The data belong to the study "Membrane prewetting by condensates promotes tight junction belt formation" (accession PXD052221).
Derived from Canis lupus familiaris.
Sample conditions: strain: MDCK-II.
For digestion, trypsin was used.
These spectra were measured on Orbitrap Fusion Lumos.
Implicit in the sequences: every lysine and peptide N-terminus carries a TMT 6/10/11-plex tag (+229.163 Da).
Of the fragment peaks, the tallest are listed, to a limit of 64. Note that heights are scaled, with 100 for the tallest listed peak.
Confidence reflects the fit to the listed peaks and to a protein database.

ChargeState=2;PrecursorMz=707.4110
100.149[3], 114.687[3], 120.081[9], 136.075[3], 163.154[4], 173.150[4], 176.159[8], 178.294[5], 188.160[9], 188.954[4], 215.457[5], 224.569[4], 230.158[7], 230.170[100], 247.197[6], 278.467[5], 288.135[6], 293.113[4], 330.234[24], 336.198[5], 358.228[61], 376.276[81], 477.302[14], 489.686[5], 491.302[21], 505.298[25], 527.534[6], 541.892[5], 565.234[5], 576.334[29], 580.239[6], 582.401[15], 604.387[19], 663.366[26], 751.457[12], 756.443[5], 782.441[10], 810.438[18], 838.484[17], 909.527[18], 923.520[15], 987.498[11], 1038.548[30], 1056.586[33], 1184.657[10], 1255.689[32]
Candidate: QFASFIDK
Confidence: secure
Modifications: only the fixed ones
Theoretical neutral mass: 1412.8069 Da
Matched intensity: 75%
Precursor neutral mass: 1412.807 Da
Peptide ends: one end was not made by the enzyme
Stretches of unproven order: none
What each peak is:
ion	m/z
imm F	120.081
intact tag	230.170
a1	330.234
b1	358.228
y1	376.276
a2	477.302
y2	491.302
b2	505.298
b3	576.334
y3	604.387
b4	663.366
y4	751.457
a5	782.441
b5	810.438
y5	838.484
y6	909.527
b6	923.520
b7	1038.548
y7	1056.586